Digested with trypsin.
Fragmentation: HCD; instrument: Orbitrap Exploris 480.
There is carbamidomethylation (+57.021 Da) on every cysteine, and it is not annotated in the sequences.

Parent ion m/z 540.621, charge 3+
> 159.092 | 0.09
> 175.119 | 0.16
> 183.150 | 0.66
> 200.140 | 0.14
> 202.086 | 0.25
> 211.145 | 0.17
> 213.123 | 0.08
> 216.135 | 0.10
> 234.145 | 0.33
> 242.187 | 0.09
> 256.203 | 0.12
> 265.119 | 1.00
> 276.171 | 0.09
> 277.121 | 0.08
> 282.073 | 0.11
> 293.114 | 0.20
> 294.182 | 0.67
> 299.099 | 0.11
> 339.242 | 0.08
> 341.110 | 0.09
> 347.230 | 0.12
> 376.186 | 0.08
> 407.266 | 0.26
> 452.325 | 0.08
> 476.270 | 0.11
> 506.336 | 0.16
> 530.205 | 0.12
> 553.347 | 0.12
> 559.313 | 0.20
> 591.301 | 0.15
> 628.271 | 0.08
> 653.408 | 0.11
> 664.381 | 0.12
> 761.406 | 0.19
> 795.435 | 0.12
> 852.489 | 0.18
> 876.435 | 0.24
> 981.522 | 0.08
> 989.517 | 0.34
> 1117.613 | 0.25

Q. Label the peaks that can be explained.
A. y2 = 234.145; y3 = 347.230; y4 = 476.270; y5 = 591.301; y7 = 761.406; y8 = 876.435; y9 = 989.517; y10 = 1117.613; y10^2 = 559.313; y12^2 = 664.381; b2 = 293.114; y2-H2O = 216.135; a2 = 265.119; int PI-CO = 183.150; int PI = 211.145; int IK = 242.187; int PIK = 339.242; int PIKL = 452.325

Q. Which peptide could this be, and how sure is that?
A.
1) YEPIKLDGIDEISK	0.99

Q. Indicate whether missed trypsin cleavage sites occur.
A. 1: after K5.